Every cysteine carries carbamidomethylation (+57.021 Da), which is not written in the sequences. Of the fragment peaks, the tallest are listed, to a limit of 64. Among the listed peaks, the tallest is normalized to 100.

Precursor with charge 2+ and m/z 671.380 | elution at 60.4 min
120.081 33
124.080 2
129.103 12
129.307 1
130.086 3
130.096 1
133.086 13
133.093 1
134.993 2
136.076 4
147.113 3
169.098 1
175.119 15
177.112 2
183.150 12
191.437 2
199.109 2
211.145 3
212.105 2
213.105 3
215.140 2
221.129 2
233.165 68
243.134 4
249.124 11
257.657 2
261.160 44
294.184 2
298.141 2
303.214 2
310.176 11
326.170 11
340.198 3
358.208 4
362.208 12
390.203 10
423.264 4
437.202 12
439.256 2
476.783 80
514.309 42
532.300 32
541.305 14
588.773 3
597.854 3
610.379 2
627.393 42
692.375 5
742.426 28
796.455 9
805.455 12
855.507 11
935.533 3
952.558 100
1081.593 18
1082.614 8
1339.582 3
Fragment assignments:
* 175.12 = y1 +R
* 303.21 = y2 +K
* 514.31 = y4 +PN
* 627.39 = y5 +L
* 742.43 = y6 +D
* 855.51 = y7 +L
* 952.56 = y8 +P
* 476.78 = y8(2+)
* 1081.59 = y9 +E
* 541.31 = y9(2+)
* 261.16 = b2 +FL
* 390.20 = b3 +E
* 935.53 = y8-NH3
* 532.30 = y9-H2O(2+)
* 233.17 = a2
* 362.21 = a3
* 183.15 = int(PL-CO)
* 211.15 = int(PL)
* 212.11 = int(PN)
* 215.14 = int(LE-CO)
* 243.13 = int(LE)
* 326.17 = int(PLD)
* 340.20 = int(PNK)
* 439.26 = int(PLDL)
* 120.08 = immonium F
Putative IDs:
1. FLEPLDLPNKR, 0.99
Mods: none; Monoisotopic mass: 1340.7452 Da; Protein match: Sentrin-specific protease 8 (SENP8, Q96LD8); Position in protein: 74-84; Observed mass: 1340.745 Da; Stretches of unproven order: F1-L2, P8-N9

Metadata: The specimen is from Homo sapiens. Fragmentation: HCD.